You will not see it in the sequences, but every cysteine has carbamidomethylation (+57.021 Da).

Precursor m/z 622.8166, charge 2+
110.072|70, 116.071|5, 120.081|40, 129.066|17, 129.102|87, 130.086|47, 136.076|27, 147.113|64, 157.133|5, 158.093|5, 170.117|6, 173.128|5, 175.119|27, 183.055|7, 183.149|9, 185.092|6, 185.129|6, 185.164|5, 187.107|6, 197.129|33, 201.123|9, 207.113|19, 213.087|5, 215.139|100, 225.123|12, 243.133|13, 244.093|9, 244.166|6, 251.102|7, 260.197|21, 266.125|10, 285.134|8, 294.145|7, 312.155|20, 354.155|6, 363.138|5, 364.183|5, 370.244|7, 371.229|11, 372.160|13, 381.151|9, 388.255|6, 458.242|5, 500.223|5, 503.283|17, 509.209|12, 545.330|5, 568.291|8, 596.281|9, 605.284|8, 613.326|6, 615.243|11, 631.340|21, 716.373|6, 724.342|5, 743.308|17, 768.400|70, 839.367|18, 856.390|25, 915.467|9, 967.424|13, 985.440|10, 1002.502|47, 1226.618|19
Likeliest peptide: EISFHQDQIK
Chance of being right: 99%
Mods: none
Precursor mass error: -0.8 ppm
Intensity explained: 70%
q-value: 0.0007
Measured neutral mass: 1243.619 Da
Labelled peaks:
110.072|70 <H immonium>, 116.071|5 <?>, 120.081|40 <F immonium>, 129.066|17 <?>, 129.102|87 <y1-H2O>, 130.086|47 <y1-NH3>, 136.076|27 <?>, 147.113|64 <y1>, 157.133|5 <?>, 158.093|5 <?>, 170.117|6 <?>, 173.128|5 <int(IS-CO)>, 175.119|27 <?>, 183.055|7 <?>, 183.149|9 <?>, 185.092|6 <?>, 185.129|6 <?>, 185.164|5 <?>, 187.107|6 <?>, 197.129|33 <?>, 201.123|9 <int(IS)>, 207.113|19 <?>, 213.087|5 <?>, 215.139|100 <a2>, 225.123|12 <b2-H2O>, 243.133|13 <b2>, 244.093|9 <int(QD)>, 244.166|6 <?>, 251.102|7 <?>, 260.197|21 <y2>, 266.125|10 <int(HQ)>, 285.134|8 <int(FH)>, 294.145|7 <?>, 312.155|20 <b3-H2O>, 354.155|6 <?>, 363.138|5 <?>, 364.183|5 <?>, 370.244|7 <y3-H2O>, 371.229|11 <y3-NH3>, 372.160|13 <?>, 381.151|9 <int(HQD)>, 388.255|6 <y3>, 458.242|5 <y7^2>, 500.223|5 <int(SFHQ)>, 503.283|17 <y4>, 509.209|12 <int(HQDQ)>, 545.330|5 <?>, 568.291|8 <?>, 596.281|9 <b5-H2O>, 605.284|8 <?>, 613.326|6 <y5-H2O>, 615.243|11 <?>, 631.340|21 <y5>, 716.373|6 <?>, 724.342|5 <b6-H2O>, 743.308|17 <?>, 768.400|70 <y6>, 839.367|18 <b7-H2O>, 856.390|25 <?>, 915.467|9 <y7>, 967.424|13 <b8-H2O>, 985.440|10 <b8>, 1002.502|47 <y8>, 1226.618|19 <?>

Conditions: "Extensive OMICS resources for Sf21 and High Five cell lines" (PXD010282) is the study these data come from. Species listed for the study: Spodoptera frugiperda and Trichoplusia ni. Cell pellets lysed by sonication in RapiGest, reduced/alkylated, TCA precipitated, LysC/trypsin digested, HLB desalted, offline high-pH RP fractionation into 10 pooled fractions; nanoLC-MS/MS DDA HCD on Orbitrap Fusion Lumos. Recorded for this sample: strain: Sf21; material: cells; extract: tryptic peptides, high pH reversed-phase prefractionated; method: MaxQuant Andromeda peak list, HCD FTMS. Proteolytic enzyme: trypsin. Fragments with a clear isotope pattern were recalculated as singly charged ions.